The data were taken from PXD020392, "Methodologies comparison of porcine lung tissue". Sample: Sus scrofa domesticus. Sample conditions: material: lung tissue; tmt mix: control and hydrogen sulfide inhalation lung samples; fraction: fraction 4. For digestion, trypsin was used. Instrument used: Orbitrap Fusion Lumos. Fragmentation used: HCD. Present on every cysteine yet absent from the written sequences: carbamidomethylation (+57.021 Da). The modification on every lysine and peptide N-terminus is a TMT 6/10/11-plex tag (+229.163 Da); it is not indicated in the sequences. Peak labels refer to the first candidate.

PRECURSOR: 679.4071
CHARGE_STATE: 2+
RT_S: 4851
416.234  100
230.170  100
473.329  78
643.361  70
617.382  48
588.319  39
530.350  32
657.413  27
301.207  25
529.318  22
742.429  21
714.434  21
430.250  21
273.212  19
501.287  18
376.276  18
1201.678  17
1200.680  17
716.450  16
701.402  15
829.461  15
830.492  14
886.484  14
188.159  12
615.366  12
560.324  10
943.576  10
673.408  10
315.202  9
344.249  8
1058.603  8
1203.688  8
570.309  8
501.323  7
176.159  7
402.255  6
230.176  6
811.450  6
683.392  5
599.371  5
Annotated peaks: y1 +K at 376.276 | y2 +P at 473.329 | y4 +PS at 657.413 | b1 +A at 301.207 | b2 +E at 430.250 | b3 +A at 501.287 | b4 +S at 588.319 | b5 +L at 701.402 | b4-H2O at 570.309 | b5-H2O at 683.392 | a1 at 273.212 | a2 at 402.255 | a4 at 560.324 | a5 at 673.408 | cleaved tag at 230.170
Top candidate: AEASLPSPK [99%]
Formula: C55[13C]8H106N12[15N]2O18
Share of listed intensity explained: 44%
Bond coverage: 7 of 8
Measured neutral mass: 1356.800 Da